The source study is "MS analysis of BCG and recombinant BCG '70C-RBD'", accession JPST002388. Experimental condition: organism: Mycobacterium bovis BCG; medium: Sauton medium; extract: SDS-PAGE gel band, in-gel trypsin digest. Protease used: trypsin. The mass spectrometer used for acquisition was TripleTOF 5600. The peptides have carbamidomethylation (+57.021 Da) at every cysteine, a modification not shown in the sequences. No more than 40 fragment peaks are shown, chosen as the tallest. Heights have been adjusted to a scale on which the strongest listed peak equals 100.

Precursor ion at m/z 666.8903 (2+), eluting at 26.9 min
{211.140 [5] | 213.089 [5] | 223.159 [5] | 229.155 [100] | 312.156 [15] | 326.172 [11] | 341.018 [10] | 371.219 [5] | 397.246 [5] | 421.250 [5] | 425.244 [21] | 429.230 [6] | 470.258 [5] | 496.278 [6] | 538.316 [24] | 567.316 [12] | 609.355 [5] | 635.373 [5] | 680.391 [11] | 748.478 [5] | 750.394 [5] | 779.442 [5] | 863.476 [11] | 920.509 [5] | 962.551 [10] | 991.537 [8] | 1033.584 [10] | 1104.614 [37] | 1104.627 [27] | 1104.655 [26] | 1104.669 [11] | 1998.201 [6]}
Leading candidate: IPDVLPLDVAAPL (99%)
Calculated monoisotopic mass: 1331.7701 Da
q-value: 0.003
Neutral mass: 1331.766 Da
Cleavage: one end was not made by the enzyme
Fragment matches:
211.14 b2
229.16 y2
312.16 internal PDV
326.17 b3
397.25 a4
425.24 b4
496.28 internal PLDVA
538.32 b5
567.32 y6-H2O
635.37 b6
680.39 y7-H2O
863.48 b8
962.55 b9
1033.58 b10
1104.63 b11